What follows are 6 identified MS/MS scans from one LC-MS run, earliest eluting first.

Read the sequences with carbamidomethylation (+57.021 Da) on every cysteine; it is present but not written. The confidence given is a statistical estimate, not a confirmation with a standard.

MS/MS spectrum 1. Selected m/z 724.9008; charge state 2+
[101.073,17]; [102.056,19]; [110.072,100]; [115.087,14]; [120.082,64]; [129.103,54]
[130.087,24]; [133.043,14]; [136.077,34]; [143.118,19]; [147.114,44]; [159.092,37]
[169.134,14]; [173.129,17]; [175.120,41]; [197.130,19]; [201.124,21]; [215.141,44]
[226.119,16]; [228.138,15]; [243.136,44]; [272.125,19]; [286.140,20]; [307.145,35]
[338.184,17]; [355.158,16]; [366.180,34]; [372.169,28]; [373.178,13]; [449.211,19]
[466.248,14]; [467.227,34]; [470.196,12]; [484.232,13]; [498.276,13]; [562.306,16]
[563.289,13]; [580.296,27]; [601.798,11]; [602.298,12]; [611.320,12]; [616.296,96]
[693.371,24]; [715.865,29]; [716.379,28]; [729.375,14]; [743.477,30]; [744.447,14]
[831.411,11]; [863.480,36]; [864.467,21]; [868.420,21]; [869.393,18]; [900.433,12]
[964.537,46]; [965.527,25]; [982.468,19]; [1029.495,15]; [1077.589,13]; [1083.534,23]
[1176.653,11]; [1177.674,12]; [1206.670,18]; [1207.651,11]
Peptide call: IEELTGLLNQYR
Match probability: 99%
Also possible: none
Cleavages seen: 9 of 11; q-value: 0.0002
Ions assigned: y1 at 175.120, y2 at 338.184, y3 at 466.248, y4 at 580.296, y5 at 693.371, y7 at 863.480, y8 at 964.537, y9 at 1077.589, y10 at 1206.670, b2 at 243.136, b3 at 372.169, y3-NH3 at 449.211, b9-H2O at 965.527, a2 at 215.141, p-NH3^2+ at 716.379, Imm-Q at 101.073, Imm-E at 102.056, Imm-Y at 136.077

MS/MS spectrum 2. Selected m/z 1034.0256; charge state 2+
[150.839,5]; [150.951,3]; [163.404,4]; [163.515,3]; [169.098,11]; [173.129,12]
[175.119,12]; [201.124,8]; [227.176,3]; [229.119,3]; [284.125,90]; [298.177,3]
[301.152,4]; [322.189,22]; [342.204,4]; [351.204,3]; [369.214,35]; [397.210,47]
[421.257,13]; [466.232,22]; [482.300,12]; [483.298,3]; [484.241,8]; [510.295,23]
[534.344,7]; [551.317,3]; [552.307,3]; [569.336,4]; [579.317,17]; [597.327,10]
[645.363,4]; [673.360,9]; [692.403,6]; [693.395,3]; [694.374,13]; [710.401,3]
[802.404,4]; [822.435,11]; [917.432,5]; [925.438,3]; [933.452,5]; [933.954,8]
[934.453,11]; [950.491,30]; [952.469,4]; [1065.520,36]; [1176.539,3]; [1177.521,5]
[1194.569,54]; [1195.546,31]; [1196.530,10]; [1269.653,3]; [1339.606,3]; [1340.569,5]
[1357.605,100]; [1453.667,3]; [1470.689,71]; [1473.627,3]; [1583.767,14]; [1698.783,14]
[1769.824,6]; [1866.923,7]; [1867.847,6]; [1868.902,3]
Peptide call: SLPADILYEDQQCLVFR
Match probability: 99%
Also possible: none
Cleavages seen: 15 of 16; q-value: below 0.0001
Ions assigned: y1 at 175.119, y2 at 322.189, y3 at 421.257, y4 at 534.344, y5 at 694.374, y6 at 822.435, y7 at 950.491, y8 at 1065.520, y9 at 1194.569, y10 at 1357.605, y11 at 1470.689, y12 at 1583.767, y15 at 1866.923, y15^2+ at 933.954, b2 at 201.124, b3 at 298.177, b4 at 369.214, b5 at 484.241, b6 at 597.327, b7 at 710.401, y7-NH3 at 933.452, y9-H2O at 1176.539, y9-NH3 at 1177.521, y10-H2O at 1339.606, y11-NH3 at 1453.667, y15-NH3^2+ at 925.438, b4-H2O at 351.204, b5-H2O at 466.232, b6-H2O at 579.317, b7-H2O at 692.403, a2 at 173.129, PA internal at 169.098, IL internal at 227.176, DI internal at 229.119, PAD internal at 284.125, DIL internal at 342.204, LPAD internal at 397.210, PADIL internal at 510.295, PADILY internal at 673.360, y15^2+ isotope at 934.453

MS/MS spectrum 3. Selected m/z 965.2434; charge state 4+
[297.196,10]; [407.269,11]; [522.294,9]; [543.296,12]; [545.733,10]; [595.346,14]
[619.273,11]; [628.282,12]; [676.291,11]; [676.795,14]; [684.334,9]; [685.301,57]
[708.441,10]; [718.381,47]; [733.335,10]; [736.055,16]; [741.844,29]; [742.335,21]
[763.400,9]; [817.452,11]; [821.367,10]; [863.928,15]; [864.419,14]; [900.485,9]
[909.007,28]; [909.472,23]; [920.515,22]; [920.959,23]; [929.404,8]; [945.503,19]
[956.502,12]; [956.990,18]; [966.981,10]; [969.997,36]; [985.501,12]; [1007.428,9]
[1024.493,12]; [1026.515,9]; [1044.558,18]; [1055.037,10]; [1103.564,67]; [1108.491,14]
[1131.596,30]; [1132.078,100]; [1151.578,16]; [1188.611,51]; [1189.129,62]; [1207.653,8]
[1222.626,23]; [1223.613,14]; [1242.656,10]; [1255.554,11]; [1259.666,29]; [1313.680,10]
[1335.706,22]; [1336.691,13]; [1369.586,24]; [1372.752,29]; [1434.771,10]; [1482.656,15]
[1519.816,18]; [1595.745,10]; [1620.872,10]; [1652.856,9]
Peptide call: DPNPM(+15.99)HIDATFNIIGPGIVLSNPDRPCHQIDLFK
Match probability: 90%
Also possible: none
Cleavages seen: 15 of 33; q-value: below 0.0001
Ions assigned: y3 at 407.269, y4 at 522.294, y7 at 900.485, y10 at 1313.680, y14^2+ at 863.928, y16^2+ at 969.997, y18^2+ at 1055.037, y19^2+ at 1103.564, y19^3+ at 736.055, y20^2+ at 1132.078, y21^2+ at 1188.611, b7 at 821.367, b9 at 1007.428, b10 at 1108.491, b11 at 1255.554, b11^2+ at 628.282, b12 at 1369.586, b12^2+ at 685.301, b13 at 1482.656, b13^2+ at 741.844, b14 at 1595.745, b10-H2O^2+ at 545.733, b11-H2O^2+ at 619.273, b12-H2O^2+ at 676.291, b12-NH3^2+ at 676.795, b13-NH3^2+ at 733.335

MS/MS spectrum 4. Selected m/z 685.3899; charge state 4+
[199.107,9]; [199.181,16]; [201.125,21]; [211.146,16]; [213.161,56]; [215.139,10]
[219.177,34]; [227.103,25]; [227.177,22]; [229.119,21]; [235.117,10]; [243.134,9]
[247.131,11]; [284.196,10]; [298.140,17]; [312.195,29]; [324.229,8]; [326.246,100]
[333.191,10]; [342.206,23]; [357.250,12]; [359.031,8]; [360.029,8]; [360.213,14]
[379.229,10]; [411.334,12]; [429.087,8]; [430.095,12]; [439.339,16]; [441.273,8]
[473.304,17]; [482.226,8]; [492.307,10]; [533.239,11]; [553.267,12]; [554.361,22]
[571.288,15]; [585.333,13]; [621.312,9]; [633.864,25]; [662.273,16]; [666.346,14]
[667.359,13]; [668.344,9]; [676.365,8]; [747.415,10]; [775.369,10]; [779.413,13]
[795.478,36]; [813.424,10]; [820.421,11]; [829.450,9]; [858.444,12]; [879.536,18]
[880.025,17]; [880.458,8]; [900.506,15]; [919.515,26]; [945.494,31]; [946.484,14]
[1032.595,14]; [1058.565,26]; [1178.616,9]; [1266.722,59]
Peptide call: ELQEALPEAPAPLLPHITATSLLGTR
Match probability: 90%
Also possible: none
Cleavages seen: 7 of 25; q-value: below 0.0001
Ions assigned: y3 at 333.191, y9 at 919.515, y10 at 1032.595, y11^2+ at 585.333, y12 at 1266.722, y12^2+ at 633.864, y15^2+ at 795.478, b2 at 243.134, b4-H2O at 482.226, b5-H2O at 553.267, b6-H2O at 666.346, a2 at 215.139, LLG internal at 284.196, PEA internal at 298.140, PLL internal at 324.229

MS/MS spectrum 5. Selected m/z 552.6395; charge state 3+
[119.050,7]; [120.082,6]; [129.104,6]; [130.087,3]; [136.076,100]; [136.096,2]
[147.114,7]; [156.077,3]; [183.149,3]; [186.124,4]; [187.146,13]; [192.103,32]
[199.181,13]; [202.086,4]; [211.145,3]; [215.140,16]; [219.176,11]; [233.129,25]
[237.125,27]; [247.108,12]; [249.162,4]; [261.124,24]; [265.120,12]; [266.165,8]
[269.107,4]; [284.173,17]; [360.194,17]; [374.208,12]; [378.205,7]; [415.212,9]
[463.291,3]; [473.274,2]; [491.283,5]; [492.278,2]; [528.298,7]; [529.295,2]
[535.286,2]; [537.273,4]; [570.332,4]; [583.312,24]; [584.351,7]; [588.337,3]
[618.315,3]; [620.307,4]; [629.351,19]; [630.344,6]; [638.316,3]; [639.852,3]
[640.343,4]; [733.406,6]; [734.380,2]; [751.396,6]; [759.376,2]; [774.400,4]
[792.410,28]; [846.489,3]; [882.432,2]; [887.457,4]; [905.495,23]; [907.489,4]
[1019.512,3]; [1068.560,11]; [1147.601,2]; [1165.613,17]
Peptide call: YTLLPYLYTLMHK
Match probability: 99%
Also possible: none
Cleavages seen: 11 of 12; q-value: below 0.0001
Ions assigned: y1 at 147.114, y2 at 284.173, y3 at 415.212, y4 at 528.298, y5 at 629.351, y6 at 792.410, y7 at 905.495, y8 at 1068.560, y9 at 1165.613, y9^2+ at 583.312, y10^2+ at 639.852, b2 at 265.120, b3 at 378.205, b4 at 491.283, b5 at 588.337, y1-H2O at 129.104, y1-NH3 at 130.087, y6-H2O at 774.400, y9-H2O at 1147.601, b2-H2O at 247.108, b3-H2O at 360.194, b4-H2O at 473.274, b5-H2O at 570.332, b7-H2O at 846.489, a2 at 237.125, a4 at 463.291, LP-CO internal at 183.149, TL-CO internal at 187.146, LP internal at 211.145, TL internal at 215.140, PY-CO internal at 233.129, PY internal at 261.124, MH internal at 269.107, LPY internal at 374.208, PYLY internal at 537.273, PYLYT internal at 638.316, Imm-Y at 136.076

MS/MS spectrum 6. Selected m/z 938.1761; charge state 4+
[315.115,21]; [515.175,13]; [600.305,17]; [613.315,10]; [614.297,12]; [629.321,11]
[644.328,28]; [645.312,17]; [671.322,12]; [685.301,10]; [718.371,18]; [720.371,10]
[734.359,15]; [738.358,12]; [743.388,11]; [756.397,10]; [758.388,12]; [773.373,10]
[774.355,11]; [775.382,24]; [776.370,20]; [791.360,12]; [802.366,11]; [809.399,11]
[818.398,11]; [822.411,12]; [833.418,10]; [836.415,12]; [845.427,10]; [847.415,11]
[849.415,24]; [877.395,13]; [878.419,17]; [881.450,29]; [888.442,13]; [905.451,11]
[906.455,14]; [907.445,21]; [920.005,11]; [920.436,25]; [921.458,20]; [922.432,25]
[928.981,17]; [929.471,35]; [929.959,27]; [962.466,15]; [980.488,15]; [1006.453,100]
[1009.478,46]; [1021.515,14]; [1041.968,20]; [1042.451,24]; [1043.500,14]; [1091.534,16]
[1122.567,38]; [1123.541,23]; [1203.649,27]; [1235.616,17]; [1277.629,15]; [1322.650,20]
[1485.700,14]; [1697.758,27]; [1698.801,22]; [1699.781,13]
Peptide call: GFSQEELETCMINQAPGCPDYSILSFMGAFHGR
Match probability: 90%
Also possible: none
Cleavages seen: 10 of 32; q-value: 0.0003
Ions assigned: y6 at 644.328, y8 at 922.432, y9 at 1009.478, y10 at 1122.567, y11 at 1235.616, y12 at 1322.650, y15^2+ at 849.415, y18^2+ at 1006.453, y18^3+ at 671.322, y19^2+ at 1041.968, b7 at 791.360, y13-H2O^2+ at 734.359, y16-H2O^2+ at 920.436, PGC internal at 315.115

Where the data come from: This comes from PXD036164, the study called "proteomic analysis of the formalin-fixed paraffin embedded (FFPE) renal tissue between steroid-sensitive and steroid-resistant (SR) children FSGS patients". organism=Homo sapiens. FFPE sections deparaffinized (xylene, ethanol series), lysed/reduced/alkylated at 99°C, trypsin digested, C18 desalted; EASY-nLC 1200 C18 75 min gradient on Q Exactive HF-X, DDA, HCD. Cleaved with trypsin. These are HCD spectra.